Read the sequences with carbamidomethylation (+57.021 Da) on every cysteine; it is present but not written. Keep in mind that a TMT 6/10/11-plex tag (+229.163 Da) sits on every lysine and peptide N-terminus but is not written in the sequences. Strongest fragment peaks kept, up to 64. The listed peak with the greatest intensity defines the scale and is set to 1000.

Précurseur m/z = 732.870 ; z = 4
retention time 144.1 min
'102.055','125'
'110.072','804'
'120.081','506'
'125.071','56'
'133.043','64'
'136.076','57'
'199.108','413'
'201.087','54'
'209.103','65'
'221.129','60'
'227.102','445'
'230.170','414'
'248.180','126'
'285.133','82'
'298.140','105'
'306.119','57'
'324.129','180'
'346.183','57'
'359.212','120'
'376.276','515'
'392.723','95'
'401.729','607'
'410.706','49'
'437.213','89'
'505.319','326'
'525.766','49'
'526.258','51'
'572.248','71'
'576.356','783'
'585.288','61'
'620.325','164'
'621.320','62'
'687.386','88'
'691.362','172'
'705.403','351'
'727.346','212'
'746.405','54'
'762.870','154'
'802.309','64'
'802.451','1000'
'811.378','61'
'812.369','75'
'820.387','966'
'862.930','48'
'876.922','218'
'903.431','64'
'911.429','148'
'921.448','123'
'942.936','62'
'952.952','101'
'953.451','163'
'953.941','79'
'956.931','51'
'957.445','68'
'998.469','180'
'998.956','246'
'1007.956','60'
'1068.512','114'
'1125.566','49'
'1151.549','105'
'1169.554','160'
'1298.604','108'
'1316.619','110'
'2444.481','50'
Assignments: y1 (376.28), y2 (505.32), y3 (576.36), y4 (705.40), y5 (802.45), y5^2+ (401.73), b1 (359.21), b3 (620.33), b4 (691.36), b6 (921.45), b7 (1068.51), b8 (1169.55), b9 (1316.62), b10^2+ (727.35), b11^2+ (762.87), b12^2+ (820.39), b13^2+ (876.92), b14^2+ (956.93), y4-H2O (687.39), y5-H2O^2+ (392.72), b6-H2O (903.43), b8-H2O (1151.55), b9-H2O (1298.60), b12-H2O^2+ (811.38), b15-H2O^2+ (998.47), b15-NH3^2+ (998.96), int PE-CO (199.11), int AE (201.09), int HA (209.10), int PE (227.10), int FH (285.13), int PEA (298.14), int HAD (324.13), int HADL (437.21), imm E (102.06), imm H (110.07), imm F (120.08), imm C(cam) (133.04), whole tag (230.17)
Top candidate: EFNAETFTFHADLCTLPEAEK
Probability: 0.99
Chemical formula: C126[13C]8H200N28[15N]2O41S; Monoisotopic mass: 2927.4417 Da; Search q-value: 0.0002; Source protein: Albumin (ALB, P49822); Observed mass: 2927.451 Da; Stretches of unproven order: F2-N3, E5-T6, T15-L16

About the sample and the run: This one is from Canis lupus familiaris. Experimental condition: material: blood plasma. The protease here was trypsin. Acquired on Q Exactive Plus.